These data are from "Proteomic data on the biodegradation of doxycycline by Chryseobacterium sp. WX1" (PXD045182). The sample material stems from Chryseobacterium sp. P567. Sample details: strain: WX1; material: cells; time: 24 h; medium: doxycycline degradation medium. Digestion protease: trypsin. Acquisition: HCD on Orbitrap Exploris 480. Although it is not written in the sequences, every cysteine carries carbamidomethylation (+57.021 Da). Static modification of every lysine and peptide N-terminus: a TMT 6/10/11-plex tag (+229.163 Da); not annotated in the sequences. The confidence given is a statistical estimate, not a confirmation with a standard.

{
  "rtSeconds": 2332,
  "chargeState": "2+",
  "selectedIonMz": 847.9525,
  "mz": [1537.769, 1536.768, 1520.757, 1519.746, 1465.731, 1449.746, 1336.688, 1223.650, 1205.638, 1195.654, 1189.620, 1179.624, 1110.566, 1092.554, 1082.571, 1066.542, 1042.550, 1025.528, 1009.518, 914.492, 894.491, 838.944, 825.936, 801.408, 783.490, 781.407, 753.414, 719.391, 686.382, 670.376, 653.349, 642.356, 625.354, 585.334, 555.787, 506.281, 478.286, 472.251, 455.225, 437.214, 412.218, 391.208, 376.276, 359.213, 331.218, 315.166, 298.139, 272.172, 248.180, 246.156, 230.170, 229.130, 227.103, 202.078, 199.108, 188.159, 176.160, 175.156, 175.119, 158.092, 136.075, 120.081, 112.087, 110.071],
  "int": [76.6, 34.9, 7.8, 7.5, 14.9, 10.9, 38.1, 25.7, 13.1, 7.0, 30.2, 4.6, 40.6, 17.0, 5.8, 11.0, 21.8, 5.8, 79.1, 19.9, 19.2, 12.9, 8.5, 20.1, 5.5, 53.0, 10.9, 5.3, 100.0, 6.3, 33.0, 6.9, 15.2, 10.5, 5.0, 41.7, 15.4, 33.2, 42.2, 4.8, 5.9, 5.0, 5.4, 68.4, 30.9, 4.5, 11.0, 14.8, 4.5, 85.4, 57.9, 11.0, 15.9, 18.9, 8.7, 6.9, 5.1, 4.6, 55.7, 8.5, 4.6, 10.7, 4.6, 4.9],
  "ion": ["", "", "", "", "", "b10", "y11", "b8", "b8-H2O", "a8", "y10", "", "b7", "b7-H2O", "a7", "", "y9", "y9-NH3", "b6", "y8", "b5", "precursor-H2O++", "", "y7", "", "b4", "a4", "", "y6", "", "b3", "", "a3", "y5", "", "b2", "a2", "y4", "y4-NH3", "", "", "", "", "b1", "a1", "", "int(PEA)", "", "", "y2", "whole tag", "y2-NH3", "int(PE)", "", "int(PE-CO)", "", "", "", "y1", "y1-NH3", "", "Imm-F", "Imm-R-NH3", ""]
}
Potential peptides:
1. EFFQLDTLPEAR (almost certain, 99%)
PTMs: only the fixed ones
Theoretical neutral mass: 1693.8878 Da
Explained intensity: 79%
Bonds covered: 10 of 11
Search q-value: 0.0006
Protein match: DNA-directed RNA polymerase subunit beta (rpoB, A0A1Z3W4T4)
Position in protein: 38-49
Neutral mass: 1693.890 Da